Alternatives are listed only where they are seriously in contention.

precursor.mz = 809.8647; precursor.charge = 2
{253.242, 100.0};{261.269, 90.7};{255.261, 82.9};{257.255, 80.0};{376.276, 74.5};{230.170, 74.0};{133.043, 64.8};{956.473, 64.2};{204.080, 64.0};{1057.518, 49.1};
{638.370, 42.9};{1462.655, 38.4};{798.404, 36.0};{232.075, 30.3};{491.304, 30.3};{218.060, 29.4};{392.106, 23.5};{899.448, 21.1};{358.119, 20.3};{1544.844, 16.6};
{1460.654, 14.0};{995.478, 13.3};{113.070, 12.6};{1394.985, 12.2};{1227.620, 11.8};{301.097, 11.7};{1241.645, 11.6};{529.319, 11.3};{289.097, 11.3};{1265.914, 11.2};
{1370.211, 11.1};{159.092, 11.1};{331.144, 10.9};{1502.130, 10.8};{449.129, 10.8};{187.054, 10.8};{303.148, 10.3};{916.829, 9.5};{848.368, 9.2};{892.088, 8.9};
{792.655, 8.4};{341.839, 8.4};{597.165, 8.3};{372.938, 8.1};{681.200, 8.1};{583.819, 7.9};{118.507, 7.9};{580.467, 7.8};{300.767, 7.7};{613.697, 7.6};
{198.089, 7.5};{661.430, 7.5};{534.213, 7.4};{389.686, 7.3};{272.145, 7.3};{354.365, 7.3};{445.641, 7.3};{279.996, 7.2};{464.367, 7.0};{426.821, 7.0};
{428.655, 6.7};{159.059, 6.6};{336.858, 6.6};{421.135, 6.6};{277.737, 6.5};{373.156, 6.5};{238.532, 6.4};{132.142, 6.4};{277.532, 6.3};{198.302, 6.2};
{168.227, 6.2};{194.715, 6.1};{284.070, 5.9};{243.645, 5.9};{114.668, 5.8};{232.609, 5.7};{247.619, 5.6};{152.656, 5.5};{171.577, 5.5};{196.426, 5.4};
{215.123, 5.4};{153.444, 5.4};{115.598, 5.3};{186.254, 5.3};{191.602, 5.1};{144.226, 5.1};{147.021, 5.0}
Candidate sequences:
* C[Carbamidomethyl]AC[Carbamidomethyl]GLTGTC[Carbamidomethyl]FDK[TMT6plex]	firm
Modifications: carbamidomethylation on C1, carbamidomethylation on C3, carbamidomethylation on C9 and a TMT 6/10/11-plex tag on K12
Monoisotopic mass: 1617.7152 Da
Explained intensity: 40%
Bonds covered: 10 of 11
Annotated peaks:
| m/z | ion |
|---|---|
| 133.04 | a(1) |
| 204.08 | a(2) |
| 230.17 | cleaved tag |
| 232.08 | b(2) |
| 289.10 | internal-AC[Carbamidomethyl]G |
| 331.14 | internal-C[Carbamidomethyl]GL |
| 376.28 | y(1) |
| 392.11 | b(3) |
| 421.14 | a(4) |
| 449.13 | b(4) |
| 491.30 | y(2) |
| 638.37 | y(3) |
| 798.40 | y(4) |
| 899.45 | y(5) |
| 956.47 | y(6) |
| 1057.52 | y(7) |
| 1227.62 | y(9) |

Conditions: Organism: Mytilus galloprovincialis. Recorded for this sample: run type: fraction series; material: gills; mixed conditions: control, solvent control (acetone) and TDCPP 10 µg/L at 7 and 28 days; extract: high pH reversed-phase peptide fraction; fraction: fraction 3. Proteins were proteolysed with trypsin. Measured on LTQ Orbitrap Elite.